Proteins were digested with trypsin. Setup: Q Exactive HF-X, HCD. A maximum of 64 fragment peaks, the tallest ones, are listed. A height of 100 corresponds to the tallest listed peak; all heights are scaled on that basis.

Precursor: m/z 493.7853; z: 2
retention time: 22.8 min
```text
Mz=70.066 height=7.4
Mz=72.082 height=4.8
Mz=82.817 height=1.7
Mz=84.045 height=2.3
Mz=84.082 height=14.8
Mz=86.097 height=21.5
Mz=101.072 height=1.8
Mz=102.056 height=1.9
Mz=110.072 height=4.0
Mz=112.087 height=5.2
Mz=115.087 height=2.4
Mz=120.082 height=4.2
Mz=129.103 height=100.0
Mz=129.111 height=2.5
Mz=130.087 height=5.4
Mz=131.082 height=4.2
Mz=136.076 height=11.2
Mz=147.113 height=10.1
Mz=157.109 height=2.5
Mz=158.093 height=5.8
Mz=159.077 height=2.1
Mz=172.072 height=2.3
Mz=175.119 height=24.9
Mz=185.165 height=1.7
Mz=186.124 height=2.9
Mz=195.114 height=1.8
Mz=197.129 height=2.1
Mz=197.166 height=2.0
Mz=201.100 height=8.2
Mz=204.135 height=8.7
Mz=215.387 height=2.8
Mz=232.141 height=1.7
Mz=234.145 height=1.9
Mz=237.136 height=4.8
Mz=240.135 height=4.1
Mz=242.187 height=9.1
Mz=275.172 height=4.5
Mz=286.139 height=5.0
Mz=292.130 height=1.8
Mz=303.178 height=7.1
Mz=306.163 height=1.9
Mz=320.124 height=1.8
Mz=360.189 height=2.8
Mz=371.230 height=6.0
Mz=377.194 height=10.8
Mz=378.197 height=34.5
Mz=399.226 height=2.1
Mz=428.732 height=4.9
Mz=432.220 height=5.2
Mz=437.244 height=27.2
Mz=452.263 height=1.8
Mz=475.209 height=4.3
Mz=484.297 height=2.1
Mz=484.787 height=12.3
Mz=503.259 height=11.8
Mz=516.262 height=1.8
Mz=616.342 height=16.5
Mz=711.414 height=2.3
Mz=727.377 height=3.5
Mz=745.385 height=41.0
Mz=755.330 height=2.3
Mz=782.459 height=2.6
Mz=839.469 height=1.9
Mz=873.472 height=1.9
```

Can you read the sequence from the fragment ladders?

The precursor is at m/z 493.7853, its charge is 2+, and its neutral mass is 985.556 Da.

Take water plus a proton (19.018) as the start and read the y series from the C-terminus:
y1 175.119: +156.101 = R
y? 303.178: +128.059 = a gap that could be Q, or A + G
y? 432.220: +129.042 = E
y? 503.259: +71.039 = A
y? 616.342: +113.083 = L/I
y? 745.385: +129.043 = E
y? 873.472: +128.087 = K
Interval from the last y ion to the full peptide (MH+): 113.09 = L/I

Starting from a proton (1.007), the b series reads from the N-terminus:
b2 242.187: +241.180 = a gap that could be K + L/I
b3 371.230: +129.043 = E

Partial sequence: LKELAE[128.059 Da]R. Any L could be I.

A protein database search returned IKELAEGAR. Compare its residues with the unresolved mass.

128.059 Da is GA, whose residues add up to 128.059.
Peptide mass: 985.556 Da (calculated).

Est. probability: 0.99
Matched peaks: {"y1 +R": 175.119, "y3 +GA": 303.178, "y4 +E": 432.220, "y5 +A": 503.259, "y6 +L": 616.342, "y7 +E": 745.385, "y8 +K": 873.472, "y8^2+": 437.244, "b2 +IK": 242.187, "b3 +E": 371.230, "y1-H2O": 157.109, "y1-NH3": 158.093, "y7-H2O": 727.377, "y8-NH3^2+": 428.732, "b4-NH3^2+": 234.145, "imm E-H2O": 84.045, "imm K-NH3": 84.082, "imm L/I": 86.097, "imm E": 102.056, "imm R-NH3": 112.087}